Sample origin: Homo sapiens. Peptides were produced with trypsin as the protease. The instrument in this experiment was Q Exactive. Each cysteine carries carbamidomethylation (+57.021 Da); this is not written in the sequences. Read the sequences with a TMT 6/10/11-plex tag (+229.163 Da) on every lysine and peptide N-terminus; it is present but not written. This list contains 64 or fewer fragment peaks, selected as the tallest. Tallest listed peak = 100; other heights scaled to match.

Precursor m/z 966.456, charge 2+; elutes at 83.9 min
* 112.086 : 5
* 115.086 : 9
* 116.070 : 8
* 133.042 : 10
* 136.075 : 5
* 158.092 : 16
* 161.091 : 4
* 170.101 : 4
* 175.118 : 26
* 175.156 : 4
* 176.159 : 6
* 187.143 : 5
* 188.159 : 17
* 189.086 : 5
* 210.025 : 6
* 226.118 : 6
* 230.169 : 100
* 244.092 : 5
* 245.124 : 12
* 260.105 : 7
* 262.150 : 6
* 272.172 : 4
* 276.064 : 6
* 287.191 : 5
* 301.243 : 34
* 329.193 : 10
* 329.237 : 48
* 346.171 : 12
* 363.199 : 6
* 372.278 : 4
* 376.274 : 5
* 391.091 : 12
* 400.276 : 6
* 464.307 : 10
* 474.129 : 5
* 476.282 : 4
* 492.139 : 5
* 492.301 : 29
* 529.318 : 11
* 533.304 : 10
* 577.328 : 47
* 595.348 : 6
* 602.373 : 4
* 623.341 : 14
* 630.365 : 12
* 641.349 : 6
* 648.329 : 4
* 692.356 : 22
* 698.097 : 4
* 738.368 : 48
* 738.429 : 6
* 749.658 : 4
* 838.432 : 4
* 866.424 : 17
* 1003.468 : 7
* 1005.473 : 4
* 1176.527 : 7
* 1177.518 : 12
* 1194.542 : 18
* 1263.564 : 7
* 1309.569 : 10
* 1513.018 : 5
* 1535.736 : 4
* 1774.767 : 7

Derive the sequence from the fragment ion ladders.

From precursor m/z 966.456 and charge 2+, the neutral mass comes to 1930.897 Da.

y series, C-terminal end first, starting from the mass of water plus a proton (19.018):
y1 175.118: +156.100 = R
y2 262.150: +87.032 = S
y3 363.199: +101.049 = T
y4 476.282: +113.083 = L/I
y5 577.328: +101.046 = T
y6 692.356: +115.028 = D
y? 1194.542: +502.186 = a stretch of undetermined residues
y? 1309.569: +115.027 = tentatively D
From the final y ion to the full peptide (MH+): 622.34 = a stretch of undetermined residues

b series, read from the N-terminus, starting from a proton (1.007):
b1 329.237: +328.230 = V with the terminal +229.16
b2 492.301: +163.064 = Y
b3 623.341: +131.040 = M
b4 738.368: +115.027 = tentatively D
b5 866.424: +128.056 = Q

Given the precursor mass, the b ion at 866.424 and the y ion at 692.356 break bonds that are 374.13 apart: a stretch of undetermined residues

The steps fix VYM[115.027 Da]Q[374.13 Da]DTLTSR, where a mass stands for residues that they leave open. Leu and Ile weigh the same, so both are written L.

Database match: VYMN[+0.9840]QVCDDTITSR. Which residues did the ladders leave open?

N[+0.9840] accounts for the 115.027 gap (calc. 115.027).
VC[+57.0215]D accounts for the 374.13 gap (calc. 374.126).
Peptide mass: 1930.897 Da (calculated).

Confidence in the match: 0.99
Explained peaks: 230.17 (tag ion) | 329.24 (b1) | 738.37 (b4) | 577.33 (y5) | 301.24 (a1) | 492.30 (b2) | 175.12 (y1) | 692.36 (y6) | 1194.54 (y10) | 866.42 (b5) | 158.09 (y1-NH3) | 623.34 (b3) | 1177.52 (y10-NH3) | 391.09 (CDD internal) | 245.12 (y2-NH3) | 346.17 (y3-NH3) | 464.31 (a2) | 133.04 (imm(C(cam))) | 1309.57 (y11) | 1176.53 (y10-H2O) | 260.11 (VC internal) | 363.20 (y3) | 262.15 (y2) | 595.35 (a3) | 276.06 (CD internal) | 189.09 (TS internal) | 492.14 (CDDT internal) | 244.09 (N[+0.9840]Q internal) | 136.08 (imm(Y)) | 112.09 (imm(R-NH3)) | 476.28 (y4) | 161.09 (TS-CO internal) | 838.43 (a5)